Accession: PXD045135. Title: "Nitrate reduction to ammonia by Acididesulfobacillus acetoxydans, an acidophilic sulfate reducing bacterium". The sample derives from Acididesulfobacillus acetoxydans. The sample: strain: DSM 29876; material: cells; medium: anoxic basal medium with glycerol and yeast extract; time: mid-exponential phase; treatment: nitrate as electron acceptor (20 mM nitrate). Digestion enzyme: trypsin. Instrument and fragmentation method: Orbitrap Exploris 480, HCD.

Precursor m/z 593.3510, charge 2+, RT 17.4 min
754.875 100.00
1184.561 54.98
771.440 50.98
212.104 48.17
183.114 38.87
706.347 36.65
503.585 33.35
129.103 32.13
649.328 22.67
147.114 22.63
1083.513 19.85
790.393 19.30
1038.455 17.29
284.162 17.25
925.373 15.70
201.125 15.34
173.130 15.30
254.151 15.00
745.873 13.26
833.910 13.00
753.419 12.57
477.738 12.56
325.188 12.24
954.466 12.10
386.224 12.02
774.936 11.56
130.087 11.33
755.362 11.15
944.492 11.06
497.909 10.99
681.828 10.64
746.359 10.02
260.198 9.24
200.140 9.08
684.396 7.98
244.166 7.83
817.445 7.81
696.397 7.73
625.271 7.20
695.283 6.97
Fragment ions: 771.44 y6, 386.22 y6++, 201.13 b2, 753.42 y6-H2O, 183.11 b2-H2O, 284.16 b3-H2O, 173.13 a2
Matches:
  LSTLPIKEER | very low, 30%
  other | moderate, 70%